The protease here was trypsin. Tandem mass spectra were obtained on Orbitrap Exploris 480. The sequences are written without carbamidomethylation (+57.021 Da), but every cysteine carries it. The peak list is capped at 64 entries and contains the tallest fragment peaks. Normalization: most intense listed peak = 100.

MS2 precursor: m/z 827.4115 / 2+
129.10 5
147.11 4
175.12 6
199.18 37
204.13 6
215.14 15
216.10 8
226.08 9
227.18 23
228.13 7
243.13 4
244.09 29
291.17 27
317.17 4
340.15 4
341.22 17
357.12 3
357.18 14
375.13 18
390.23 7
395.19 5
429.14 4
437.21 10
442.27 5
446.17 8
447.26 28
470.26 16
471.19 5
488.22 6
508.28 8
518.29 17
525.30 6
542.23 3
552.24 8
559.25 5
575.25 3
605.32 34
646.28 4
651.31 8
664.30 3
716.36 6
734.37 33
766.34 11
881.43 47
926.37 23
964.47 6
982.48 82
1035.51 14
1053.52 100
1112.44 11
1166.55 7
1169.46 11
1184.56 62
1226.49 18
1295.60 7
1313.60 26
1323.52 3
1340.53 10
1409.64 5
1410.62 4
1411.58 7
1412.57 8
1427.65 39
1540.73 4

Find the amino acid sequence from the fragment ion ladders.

Precursor neutral mass is 1652.808 Da (m/z 827.4115, charge state 2+).

y series | from C-terminus | start H2O + H+ (19.018):
y1 147.11: +128.09 = K
y2 204.13: +57.02 = G
y3 291.17: +87.04 = S
y4 390.23: +99.06 = V
y5 447.26: +57.03 = G
y6 518.29: +71.03 = A
y7 605.32: +87.03 = S
y8 734.37: +129.05 = E
y9 881.43: +147.06 = F
y10 982.48: +101.05 = T
y11 1053.52: +71.04 = A
y12 1184.56: +131.04 = M
y13 1313.60: +129.04 = E
y14 1427.65: +114.05 = N
y15 1540.73: +113.08 = L/I
Step from the final y ion to the whole peptide (MH+): 113.09 = L/I

The b series is read from the N-terminus and starts from a proton (1.007):
b2 227.18: +226.17 = possibly L/I + L/I
b3 341.22: +114.04 = N
b4 470.26: +129.04 = E

The assignment is ILNEMATFESAGVSGK, and calculation gives its mass as 1652.808 Da. These steps cannot tell L from I.

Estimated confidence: firm
Annotated peaks: 129.10 (y1-H2O+) | 147.11 (y1+) | 199.18 (a2+) | 204.13 (y2+) | 216.10 (internal-SAG) | 226.08 (internal-NE-H2O) | 227.18 (b2+) | 228.13 (internal-LN) | 244.09 (internal-NE) | 291.17 (y3+) | 341.22 (b3+) | 357.12 (internal-NEM-H2O) | 357.18 (internal-LNE) | 375.13 (internal-NEM) | 390.23 (y4+) | 442.27 (a4+) | 446.17 (internal-NEMA) | 447.26 (y5+) | 470.26 (b4+) | 488.22 (internal-LNEM) | 518.29 (y6+) | 605.32 (y7+) | 716.36 (y8-H2O+) | 734.37 (y8+) | 881.43 (y9+) | 964.47 (y10-H2O+) | 982.48 (y10+) | 1035.51 (y11-H2O+) | 1053.52 (y11+) | 1166.55 (y12-H2O+) | 1184.56 (y12+) | 1295.60 (y13-H2O+) | 1313.60 (y13+) | 1409.64 (y14-H2O+) | 1410.62 (y14-NH3+) | 1427.65 (y14+) | 1540.73 (y15+)
Likely interfering peptide: EIANGGWCDVDFDR, charge 2, m/z 827.35; its peaks: 175.12 (y1+) | 243.13 (b2+) | 437.21 (y3+) | 552.24 (y4+) | 651.31 (y5+) | 766.34 (y6+) | 926.37 (y7+) | 1112.44 (y8+) | 1169.46 (y9+) | 1226.49 (y10+) | 1340.53 (y11+)